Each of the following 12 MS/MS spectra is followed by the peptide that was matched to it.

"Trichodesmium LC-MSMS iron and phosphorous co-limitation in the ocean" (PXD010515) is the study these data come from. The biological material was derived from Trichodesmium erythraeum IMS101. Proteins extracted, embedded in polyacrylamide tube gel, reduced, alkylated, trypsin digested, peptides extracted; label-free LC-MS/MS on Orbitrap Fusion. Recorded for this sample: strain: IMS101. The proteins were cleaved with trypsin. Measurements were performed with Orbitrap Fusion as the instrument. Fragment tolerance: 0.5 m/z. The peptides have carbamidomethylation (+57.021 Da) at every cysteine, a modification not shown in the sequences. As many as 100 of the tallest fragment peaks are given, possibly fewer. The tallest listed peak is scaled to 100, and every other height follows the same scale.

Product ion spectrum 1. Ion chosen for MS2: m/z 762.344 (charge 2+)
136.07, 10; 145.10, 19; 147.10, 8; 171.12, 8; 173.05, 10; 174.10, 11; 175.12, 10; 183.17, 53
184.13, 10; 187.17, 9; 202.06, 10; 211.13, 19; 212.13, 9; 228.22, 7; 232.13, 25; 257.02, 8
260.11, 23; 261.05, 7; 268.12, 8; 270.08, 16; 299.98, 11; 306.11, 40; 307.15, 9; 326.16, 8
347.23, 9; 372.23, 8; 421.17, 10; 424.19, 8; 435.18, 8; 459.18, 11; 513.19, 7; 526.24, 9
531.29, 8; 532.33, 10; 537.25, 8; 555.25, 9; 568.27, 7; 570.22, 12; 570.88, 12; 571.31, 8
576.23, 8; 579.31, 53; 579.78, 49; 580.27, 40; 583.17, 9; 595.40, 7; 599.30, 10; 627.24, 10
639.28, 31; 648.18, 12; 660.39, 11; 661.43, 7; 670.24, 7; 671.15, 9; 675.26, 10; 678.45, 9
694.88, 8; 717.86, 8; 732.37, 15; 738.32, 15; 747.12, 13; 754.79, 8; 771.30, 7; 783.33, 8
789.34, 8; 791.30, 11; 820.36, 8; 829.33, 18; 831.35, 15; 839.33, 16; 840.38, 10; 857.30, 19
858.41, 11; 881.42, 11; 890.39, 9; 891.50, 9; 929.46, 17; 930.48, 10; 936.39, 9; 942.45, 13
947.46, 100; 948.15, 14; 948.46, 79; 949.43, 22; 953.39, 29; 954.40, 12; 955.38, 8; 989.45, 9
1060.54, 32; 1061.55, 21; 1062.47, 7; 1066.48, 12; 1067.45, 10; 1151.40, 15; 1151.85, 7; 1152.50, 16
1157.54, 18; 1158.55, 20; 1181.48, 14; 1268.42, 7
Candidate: CVIYMGIHDMER
ID confidence: highly likely
Other contenders: n/a
Identified fragments:
y3+ 435.18
y7+ 857.30
y9+ 1151.40
y9++ 576.23
b2+ 260.11
y5-NH3+ 670.24
y6-NH3+ 783.33
y7-H2O+ 839.33
b7-NH3+ 820.36
a2+ 232.13
a5+ 639.28
Y immonium 136.07
y7-H2O+ isotope 840.38
y7+ isotope 858.41

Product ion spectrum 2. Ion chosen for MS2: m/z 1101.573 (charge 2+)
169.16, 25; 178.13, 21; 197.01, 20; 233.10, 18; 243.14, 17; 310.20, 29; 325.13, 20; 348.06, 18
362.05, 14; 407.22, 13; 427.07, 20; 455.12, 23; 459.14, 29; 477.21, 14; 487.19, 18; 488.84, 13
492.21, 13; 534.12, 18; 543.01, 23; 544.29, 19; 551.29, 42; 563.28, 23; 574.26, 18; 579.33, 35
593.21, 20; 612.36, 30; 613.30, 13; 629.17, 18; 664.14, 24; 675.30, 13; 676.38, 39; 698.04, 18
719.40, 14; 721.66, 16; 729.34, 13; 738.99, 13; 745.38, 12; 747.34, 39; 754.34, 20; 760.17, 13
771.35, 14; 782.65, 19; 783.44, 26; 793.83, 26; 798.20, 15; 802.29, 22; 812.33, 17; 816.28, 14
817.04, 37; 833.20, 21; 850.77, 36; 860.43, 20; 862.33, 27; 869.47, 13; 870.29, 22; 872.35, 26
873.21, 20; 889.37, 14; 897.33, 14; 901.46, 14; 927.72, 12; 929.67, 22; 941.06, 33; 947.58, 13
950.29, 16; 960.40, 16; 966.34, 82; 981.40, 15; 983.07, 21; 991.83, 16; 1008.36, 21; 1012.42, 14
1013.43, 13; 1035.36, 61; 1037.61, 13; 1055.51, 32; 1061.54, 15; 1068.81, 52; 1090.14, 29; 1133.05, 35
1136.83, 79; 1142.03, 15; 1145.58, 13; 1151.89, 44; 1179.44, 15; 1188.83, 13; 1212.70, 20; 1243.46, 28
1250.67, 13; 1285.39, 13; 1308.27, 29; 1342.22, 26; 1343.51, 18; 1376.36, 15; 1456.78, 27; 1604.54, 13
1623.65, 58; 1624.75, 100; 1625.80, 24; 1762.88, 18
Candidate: LLSQHPAIVACPIYAYETR
ID confidence: highly likely
Other contenders: n/a
Identified fragments:
y6+ 802.29
y8+ 1012.42
y10+ 1243.46
y14+ 1623.65
y14++ 812.33
b5+ 579.33
b6+ 676.38
b7+ 747.34
b8+ 860.43
y7-H2O+ 897.33
b7-H2O+ 729.34
a5+ or y4-NH3+ 551.29

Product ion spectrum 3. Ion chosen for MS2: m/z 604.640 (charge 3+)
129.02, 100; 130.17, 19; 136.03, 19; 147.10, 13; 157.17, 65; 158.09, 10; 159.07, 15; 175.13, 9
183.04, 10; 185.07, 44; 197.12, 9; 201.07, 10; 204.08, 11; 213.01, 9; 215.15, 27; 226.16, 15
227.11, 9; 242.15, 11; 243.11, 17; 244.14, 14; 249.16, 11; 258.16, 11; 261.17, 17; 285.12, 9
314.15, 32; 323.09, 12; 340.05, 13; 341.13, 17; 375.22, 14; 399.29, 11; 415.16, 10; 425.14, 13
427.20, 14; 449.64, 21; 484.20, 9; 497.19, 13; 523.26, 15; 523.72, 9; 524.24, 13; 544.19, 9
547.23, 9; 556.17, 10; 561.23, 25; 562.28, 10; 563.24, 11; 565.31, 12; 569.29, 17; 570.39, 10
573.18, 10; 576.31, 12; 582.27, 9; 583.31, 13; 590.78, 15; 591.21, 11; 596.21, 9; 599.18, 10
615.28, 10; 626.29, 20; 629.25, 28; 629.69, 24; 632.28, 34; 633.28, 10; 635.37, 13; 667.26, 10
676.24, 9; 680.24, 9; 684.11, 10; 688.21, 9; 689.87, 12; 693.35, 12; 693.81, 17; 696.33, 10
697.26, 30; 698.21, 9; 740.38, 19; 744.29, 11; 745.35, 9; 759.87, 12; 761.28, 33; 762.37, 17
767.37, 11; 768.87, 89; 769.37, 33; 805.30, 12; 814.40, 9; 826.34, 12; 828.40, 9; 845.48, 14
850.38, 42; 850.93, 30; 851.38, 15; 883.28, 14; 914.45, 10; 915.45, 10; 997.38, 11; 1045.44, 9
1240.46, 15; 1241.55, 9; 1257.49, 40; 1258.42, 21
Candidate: ALEIKPDFHEAWNNK
ID confidence: almost certain
Other contenders: n/a
Identified fragments:
y1+ 147.10
y2+ 261.17
y4+ 561.23
y5+ 632.28
y6+ 761.28
y7++ 449.64
y8+ 1045.44
y8++ 523.26
y10+ 1257.49
y10++ 629.25
y11++ 693.81
y13++ 814.40
b2+ 185.07
b3+ 314.15
b4+ 427.20
b7+ 767.37
b8+ 914.45
b10++ 590.78
b11++ 626.29
y1-H2O+ 129.02
y2-H2O+ 243.11
y4-NH3+ 544.19
y5-NH3+ 615.28
y6-NH3+ 744.29
b6-NH3+ 635.37
a2+ 157.17
y3+ or b7-H2O++ 375.22
W immonium 159.07
y4+ isotope 562.28
y5+ isotope 633.28
y6+ isotope 762.37
y10+ isotope 1258.42

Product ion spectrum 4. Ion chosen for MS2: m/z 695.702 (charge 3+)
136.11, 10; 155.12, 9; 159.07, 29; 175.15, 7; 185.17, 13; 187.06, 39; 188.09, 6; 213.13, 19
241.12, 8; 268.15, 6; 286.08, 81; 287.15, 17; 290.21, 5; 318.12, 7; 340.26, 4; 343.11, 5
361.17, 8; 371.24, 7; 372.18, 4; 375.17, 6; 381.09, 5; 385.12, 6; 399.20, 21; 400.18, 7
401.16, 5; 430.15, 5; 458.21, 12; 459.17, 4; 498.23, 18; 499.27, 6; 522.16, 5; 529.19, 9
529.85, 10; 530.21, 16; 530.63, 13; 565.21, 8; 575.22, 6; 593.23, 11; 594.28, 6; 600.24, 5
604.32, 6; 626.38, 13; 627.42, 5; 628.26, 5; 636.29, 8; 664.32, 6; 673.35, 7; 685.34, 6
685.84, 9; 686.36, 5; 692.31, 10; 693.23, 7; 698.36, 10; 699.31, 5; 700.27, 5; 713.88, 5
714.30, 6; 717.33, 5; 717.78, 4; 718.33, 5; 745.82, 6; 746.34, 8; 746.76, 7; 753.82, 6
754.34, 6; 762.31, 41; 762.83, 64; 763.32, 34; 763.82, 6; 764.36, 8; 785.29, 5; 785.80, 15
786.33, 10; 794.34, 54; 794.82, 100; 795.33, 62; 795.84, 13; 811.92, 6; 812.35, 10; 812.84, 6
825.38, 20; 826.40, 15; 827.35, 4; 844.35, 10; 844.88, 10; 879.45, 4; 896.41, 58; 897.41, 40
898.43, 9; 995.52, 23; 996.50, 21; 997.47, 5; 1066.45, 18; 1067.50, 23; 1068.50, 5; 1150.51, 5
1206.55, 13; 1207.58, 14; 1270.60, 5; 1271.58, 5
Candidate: SVVIVPGYGM[+15.9949]AVAQAQHSVR
ID confidence: almost certain
Other contenders: n/a
Identified fragments:
y1+ 175.15
y3+ 361.17
y5+ 626.38
y7+ 825.38
y8+ 896.41
y9+ 995.52
y10+ 1066.45
y12+ 1270.60
y12++ 636.29
y13++ 717.33
y14++ 746.34
y15+++ 530.21
b2+ 187.06
b3+ 286.08
b4+ 399.20
y3-H2O+ 343.11
b3-H2O+ 268.15
b14-H2O++ 685.84
a2+ 159.07
a4+ 371.24
y4+ or b5+ 498.23
y15++ or b16++ 794.34
y16++ or a9+ 844.35
Y immonium 136.11
b4+ isotope 400.18
y5+ isotope 627.42
y8+ isotope 897.41

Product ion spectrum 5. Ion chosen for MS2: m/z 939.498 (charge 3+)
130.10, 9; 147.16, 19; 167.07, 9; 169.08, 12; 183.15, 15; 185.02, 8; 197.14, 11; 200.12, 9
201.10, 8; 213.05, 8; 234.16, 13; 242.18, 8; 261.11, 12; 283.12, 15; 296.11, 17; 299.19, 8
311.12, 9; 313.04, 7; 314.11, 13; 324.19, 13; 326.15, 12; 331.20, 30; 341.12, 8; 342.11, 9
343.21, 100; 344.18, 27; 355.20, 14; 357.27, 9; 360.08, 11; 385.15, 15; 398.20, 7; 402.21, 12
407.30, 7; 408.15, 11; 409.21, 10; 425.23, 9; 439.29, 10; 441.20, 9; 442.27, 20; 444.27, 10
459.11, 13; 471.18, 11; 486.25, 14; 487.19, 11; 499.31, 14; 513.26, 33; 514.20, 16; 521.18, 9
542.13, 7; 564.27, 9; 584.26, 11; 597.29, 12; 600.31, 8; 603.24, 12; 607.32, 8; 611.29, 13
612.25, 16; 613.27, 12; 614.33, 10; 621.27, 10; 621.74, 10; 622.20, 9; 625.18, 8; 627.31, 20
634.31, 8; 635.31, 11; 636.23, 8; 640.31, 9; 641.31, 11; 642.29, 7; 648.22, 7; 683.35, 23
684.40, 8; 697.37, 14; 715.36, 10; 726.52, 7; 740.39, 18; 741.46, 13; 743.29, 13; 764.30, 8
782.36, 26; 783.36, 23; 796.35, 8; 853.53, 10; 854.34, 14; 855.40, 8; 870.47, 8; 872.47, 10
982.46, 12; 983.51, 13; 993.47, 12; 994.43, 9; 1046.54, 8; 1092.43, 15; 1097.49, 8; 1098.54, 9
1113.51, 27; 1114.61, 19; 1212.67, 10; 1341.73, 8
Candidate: FYPILTEEVPSEAQVMEILQGVPVK
ID confidence: almost certain
Other contenders: n/a
Identified fragments:
y1+ 147.16
y3+ 343.21
y4+ 442.27
y5+ 499.31
y6+ 627.31
y6++ 314.11
y7+ 740.39
y8+ 853.53
y10+ 1113.51
y11+ 1212.67
y11++ 607.32
b2+ 311.12
b3+ 408.15
b4+ 521.18
b5+ 634.31
b8+ 993.47
y3-NH3+ 326.15
y4-NH3+ 425.23
a2+ 283.12
y9+ or b17++ 982.46
b9+ or y20++ 1092.43
b8+ isotope 994.43
y10+ isotope 1114.61

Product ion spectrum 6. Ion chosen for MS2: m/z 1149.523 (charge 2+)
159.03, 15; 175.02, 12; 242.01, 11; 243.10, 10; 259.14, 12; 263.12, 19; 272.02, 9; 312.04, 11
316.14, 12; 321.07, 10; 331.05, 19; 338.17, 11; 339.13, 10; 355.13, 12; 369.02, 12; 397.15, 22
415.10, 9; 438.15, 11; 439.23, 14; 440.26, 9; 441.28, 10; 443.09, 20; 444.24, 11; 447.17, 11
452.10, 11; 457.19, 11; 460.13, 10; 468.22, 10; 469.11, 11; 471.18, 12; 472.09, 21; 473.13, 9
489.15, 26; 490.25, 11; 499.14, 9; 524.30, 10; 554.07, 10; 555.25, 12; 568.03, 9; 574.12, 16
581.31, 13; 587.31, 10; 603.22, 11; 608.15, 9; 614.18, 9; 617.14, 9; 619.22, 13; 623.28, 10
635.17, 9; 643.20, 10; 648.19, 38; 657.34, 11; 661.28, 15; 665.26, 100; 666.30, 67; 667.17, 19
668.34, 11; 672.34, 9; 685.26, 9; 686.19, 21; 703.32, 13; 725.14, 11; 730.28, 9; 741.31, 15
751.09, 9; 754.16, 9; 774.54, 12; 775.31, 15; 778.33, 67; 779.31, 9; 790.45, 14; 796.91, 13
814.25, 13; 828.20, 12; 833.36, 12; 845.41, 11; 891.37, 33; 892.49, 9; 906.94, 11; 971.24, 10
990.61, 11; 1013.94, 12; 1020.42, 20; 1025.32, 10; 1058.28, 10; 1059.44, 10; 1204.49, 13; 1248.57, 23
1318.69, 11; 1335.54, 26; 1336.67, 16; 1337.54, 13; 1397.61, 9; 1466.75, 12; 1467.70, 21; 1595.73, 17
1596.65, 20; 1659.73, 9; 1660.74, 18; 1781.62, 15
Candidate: GSDAWWEMSVEELLPETYR
ID confidence: almost certain
Other contenders: n/a
Identified fragments:
y1+ 175.02
y2+ 338.17
y3+ 439.23
y5+ 665.26
y6+ 778.33
y8+ 1020.42
y10+ 1248.57
y11+ 1335.54
y12+ 1466.75
y13+ 1595.73
y14+ 1781.62
b4+ 331.05
b6+ 703.32
y2-NH3+ 321.07
y5-NH3+ 648.19
b3-H2O+ 242.01
b5-H2O+ 499.14
b6-H2O+ 685.26
b7-H2O+ 814.25
a5+ 489.15
y7+ or y14++ 891.37
W immonium 159.03
y6+ isotope 779.31
y11+ isotope 1336.67
y13+ isotope 1596.65

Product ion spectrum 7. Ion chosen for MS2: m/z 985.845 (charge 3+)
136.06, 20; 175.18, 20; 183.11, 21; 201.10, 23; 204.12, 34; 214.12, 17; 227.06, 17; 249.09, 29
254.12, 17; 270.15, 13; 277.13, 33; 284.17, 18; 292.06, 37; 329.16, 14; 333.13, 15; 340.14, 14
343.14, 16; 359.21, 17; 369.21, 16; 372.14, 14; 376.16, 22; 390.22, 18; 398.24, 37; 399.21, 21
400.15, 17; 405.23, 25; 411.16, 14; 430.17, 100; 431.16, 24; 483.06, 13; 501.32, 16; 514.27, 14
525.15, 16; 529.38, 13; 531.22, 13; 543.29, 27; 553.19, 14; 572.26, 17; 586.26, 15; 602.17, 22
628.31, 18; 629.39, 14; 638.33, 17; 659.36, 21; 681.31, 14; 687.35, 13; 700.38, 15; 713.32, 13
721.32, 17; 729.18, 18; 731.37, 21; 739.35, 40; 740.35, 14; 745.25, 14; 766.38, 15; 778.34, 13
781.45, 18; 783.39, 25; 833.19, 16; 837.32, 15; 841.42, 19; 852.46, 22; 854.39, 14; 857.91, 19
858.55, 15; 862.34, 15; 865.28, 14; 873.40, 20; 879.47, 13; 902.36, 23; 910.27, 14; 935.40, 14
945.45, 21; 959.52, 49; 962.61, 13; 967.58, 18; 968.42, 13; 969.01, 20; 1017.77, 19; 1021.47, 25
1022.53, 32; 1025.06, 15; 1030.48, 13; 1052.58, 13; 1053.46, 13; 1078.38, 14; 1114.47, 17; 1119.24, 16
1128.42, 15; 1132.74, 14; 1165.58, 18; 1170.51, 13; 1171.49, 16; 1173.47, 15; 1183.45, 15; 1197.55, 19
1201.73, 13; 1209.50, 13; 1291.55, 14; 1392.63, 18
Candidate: EFLYQILNPNQGSVEFHSLPVIPEGK
ID confidence: almost certain
Other contenders: n/a
Identified fragments:
y2+ 204.12
y3+ 333.13
y4+ 430.17
y5+ 543.29
y7+ 739.35
y8+ 852.46
y16++ 862.34
y19++ 1025.06
b2+ 277.13
b3+ 390.22
b4+ 553.19
b5+ 681.31
b8+ 1021.47
b18++ 1052.58
b3-H2O+ 372.14
a2+ 249.09
a6+ 766.38
a7+ 879.47
Y immonium 136.06
y4+ isotope 431.16
y7+ isotope 740.35

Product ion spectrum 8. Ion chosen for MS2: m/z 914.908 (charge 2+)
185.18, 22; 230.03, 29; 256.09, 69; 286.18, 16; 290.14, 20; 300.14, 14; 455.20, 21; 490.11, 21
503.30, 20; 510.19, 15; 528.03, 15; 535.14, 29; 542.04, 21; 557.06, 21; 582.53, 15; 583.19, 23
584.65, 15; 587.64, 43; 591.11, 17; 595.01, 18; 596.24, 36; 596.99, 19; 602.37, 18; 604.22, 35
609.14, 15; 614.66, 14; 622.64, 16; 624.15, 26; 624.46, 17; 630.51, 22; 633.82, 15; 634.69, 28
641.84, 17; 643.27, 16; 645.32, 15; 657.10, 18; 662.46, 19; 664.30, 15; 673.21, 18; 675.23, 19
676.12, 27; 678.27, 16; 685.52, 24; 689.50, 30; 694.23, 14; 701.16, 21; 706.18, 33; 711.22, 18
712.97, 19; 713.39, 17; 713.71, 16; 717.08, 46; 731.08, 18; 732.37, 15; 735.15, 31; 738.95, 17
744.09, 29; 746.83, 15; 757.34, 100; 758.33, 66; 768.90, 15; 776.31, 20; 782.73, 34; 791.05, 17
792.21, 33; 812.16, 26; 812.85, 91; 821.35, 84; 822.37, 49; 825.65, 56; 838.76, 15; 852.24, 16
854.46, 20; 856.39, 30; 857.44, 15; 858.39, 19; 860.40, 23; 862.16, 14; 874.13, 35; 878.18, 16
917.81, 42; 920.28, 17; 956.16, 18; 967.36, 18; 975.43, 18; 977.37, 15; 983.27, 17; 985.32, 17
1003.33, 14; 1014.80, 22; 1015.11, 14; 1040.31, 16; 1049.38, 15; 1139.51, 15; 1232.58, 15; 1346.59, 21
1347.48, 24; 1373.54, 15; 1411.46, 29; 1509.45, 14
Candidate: LAAVDYM[+15.9949]EVPEEM[+15.9949]GSR
ID confidence: highly likely
Other contenders: n/a
Identified fragments:
y7+ 821.35
y8+ 920.28
y9+ 1049.38
y15++ 858.39
b2+ 185.18
b3+ 256.09
y7+ isotope 822.37

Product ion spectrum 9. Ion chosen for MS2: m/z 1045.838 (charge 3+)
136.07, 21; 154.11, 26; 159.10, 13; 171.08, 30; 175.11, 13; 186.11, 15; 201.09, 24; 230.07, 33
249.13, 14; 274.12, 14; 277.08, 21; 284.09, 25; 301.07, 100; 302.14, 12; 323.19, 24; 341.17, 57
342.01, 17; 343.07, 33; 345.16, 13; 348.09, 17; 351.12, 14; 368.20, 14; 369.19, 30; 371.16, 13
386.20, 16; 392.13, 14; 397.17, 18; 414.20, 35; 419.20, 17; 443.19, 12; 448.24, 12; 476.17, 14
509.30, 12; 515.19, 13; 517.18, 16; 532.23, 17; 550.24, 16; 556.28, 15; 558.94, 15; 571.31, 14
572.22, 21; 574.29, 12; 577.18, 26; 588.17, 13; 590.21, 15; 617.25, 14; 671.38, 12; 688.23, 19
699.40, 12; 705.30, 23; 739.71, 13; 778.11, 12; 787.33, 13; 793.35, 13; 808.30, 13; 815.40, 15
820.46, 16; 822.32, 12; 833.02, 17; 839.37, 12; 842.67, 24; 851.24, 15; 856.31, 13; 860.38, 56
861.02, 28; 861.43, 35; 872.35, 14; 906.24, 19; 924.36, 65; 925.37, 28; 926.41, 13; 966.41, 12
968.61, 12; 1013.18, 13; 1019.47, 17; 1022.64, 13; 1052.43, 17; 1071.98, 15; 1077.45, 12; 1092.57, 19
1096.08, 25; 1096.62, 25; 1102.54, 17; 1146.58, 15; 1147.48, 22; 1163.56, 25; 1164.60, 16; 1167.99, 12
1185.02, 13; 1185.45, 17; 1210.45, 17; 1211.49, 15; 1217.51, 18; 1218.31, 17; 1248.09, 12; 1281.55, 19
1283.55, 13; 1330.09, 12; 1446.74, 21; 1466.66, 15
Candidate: ANDLYQTQTMDIIYALASAKPGSSSM[+15.9949]NTK
ID confidence: highly likely
Other contenders: n/a
Identified fragments:
y4+ 509.30
y9+ 924.36
y10+ 1052.43
y12+ 1210.45
y16++ 815.40
b2+ 186.11
b3+ 301.07
b4+ 414.20
b5+ 577.18
b6+ 705.30
y2-H2O+ 230.07
y3-NH3+ 345.16
b3-NH3+ 284.09
b4-NH3+ 397.17
b6-NH3+ 688.23
y13+ or b11+ 1281.55
Y immonium 136.07
y9+ isotope 925.37
y12+ isotope 1211.49

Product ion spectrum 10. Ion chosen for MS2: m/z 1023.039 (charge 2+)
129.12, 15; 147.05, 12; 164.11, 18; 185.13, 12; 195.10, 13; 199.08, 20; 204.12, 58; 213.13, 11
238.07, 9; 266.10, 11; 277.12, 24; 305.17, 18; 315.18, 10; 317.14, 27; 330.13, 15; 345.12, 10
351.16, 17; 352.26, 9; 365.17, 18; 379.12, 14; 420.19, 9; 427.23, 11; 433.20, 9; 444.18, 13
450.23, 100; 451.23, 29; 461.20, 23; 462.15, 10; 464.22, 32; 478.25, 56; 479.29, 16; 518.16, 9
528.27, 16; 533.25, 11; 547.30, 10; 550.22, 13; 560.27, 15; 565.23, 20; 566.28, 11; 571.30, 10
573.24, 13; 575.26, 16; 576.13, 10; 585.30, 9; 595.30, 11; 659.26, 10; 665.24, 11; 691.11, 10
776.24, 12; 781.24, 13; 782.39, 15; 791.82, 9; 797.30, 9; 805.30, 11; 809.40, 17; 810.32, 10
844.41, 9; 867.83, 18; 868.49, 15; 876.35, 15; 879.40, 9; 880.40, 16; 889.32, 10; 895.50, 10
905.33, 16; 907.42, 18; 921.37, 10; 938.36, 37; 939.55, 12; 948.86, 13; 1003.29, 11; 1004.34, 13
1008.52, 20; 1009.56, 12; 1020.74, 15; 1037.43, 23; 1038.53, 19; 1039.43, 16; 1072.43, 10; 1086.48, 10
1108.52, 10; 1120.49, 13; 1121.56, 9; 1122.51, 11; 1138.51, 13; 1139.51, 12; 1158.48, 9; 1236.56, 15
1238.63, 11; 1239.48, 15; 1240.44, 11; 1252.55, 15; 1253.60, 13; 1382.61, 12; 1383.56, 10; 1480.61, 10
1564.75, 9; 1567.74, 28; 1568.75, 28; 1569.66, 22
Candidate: VLAGHPAYEVTGGEVTFLGK
ID confidence: almost certain
Other contenders: n/a
Identified fragments:
y1+ 147.05
y2+ 204.12
y3+ 317.14
y4+ 464.22
y5+ 565.23
y9+ 907.42
y10+ 1008.52
y12+ 1236.56
y15+ 1567.74
b2+ 213.13
b5+ 478.25
b6+ 575.26
b8+ 809.40
b9+ 938.36
b10+ 1037.43
b11+ 1138.51
b13+ 1252.55
b15+ 1480.61
y13-NH3+ 1382.61
b2-H2O+ 195.10
b3-H2O+ 266.10
b11-H2O+ 1120.49
a2+ 185.13
a5+ 450.23
a6+ or y5-H2O+ 547.30
b5+ isotope 479.29
b8+ isotope 810.32
b9+ isotope 939.55
y10+ isotope 1009.56
b10+ isotope 1038.53
b11-H2O+ isotope 1121.56
b13+ isotope 1253.60
y13-NH3+ isotope 1383.56
y15+ isotope 1568.75

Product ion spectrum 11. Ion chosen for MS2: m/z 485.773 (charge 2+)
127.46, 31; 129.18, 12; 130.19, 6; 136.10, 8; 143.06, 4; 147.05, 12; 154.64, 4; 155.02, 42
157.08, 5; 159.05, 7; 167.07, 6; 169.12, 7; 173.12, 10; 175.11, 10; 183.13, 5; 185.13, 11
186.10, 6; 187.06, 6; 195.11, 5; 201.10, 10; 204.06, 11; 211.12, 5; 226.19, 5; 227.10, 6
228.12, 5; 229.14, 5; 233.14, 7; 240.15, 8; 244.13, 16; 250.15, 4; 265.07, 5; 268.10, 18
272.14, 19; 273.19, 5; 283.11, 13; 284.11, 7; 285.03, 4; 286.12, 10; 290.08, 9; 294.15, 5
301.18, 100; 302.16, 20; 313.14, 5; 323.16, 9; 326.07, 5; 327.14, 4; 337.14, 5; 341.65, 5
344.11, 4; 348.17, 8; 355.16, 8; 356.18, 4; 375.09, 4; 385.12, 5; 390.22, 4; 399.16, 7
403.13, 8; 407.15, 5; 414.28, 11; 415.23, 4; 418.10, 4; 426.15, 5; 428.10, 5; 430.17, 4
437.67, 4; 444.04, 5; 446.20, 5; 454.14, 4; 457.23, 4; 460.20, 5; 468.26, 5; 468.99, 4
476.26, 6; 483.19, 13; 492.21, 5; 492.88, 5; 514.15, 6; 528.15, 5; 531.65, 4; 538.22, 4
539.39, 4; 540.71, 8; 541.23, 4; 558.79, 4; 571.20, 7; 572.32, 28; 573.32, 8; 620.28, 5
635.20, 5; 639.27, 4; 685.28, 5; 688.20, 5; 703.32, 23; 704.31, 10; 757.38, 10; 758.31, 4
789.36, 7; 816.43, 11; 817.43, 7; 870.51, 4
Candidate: GPLMSALPGK
ID confidence: almost certain
Other contenders: n/a
Identified fragments:
y1+ 147.05
y2+ 204.06
y3+ 301.18
y4+ 414.28
y6+ 572.32
y7+ 703.32
y8+ 816.43
b2+ 155.02
b3+ 268.10
b4+ 399.16
y2-NH3+ 187.06
y3-H2O+ 283.11
y7-H2O+ 685.28
b3-H2O+ 250.15
a3+ 240.15
y4+ isotope 415.23
y6+ isotope 573.32
y7+ isotope 704.31
y8+ isotope 817.43

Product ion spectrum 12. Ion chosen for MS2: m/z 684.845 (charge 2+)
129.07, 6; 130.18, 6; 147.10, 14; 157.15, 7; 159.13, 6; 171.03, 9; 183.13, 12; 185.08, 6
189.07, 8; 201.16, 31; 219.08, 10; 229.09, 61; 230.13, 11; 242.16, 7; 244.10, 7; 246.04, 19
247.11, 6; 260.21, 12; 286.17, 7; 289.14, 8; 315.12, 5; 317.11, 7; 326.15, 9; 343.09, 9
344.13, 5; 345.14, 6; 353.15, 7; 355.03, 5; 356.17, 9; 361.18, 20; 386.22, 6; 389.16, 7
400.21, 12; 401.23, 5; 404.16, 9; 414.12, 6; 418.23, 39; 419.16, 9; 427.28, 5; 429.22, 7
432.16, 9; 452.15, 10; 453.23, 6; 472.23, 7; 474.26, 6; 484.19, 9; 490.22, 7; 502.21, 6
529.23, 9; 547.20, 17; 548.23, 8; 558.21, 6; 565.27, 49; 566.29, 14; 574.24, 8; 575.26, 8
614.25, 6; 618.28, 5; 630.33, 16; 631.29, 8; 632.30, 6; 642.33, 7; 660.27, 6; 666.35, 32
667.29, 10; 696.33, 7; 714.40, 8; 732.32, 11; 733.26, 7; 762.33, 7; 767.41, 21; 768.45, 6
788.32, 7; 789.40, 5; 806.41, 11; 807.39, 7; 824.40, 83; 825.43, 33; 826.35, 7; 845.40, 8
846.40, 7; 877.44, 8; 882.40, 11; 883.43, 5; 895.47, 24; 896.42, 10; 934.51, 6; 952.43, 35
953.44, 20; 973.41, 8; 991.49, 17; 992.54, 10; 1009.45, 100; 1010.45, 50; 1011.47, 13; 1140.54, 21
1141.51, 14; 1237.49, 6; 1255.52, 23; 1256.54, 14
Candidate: IDMGGAGTTFGTIK
ID confidence: almost certain
Other contenders: n/a
Identified fragments:
y1+ 147.10
y2+ 260.21
y3+ 361.18
y4+ 418.23
y5+ 565.27
y6+ 666.35
y7+ 767.41
y8+ 824.40
y9+ 895.47
y10+ 952.43
y11+ 1009.45
y12+ 1140.54
y13+ 1255.52
b2+ 229.09
b5+ 474.26
y1-H2O+ 129.07
y2-H2O+ 242.16
y4-H2O+ 400.21
y5-H2O+ 547.20
y8-H2O+ 806.41
y9-H2O+ 877.44
y10-H2O+ 934.51
y11-H2O+ 991.49
y13-H2O+ 1237.49
a2+ 201.16
a4+ 389.16
a7+ 574.24
y4+ isotope 419.16
y5+ isotope 566.29
y6+ isotope 667.29
y7+ isotope 768.45
y8+ isotope 825.43
y9+ isotope 896.42
y10+ isotope 953.44
y11-H2O+ isotope 992.54
y11+ isotope 1010.45
y12+ isotope 1141.51
y13+ isotope 1256.54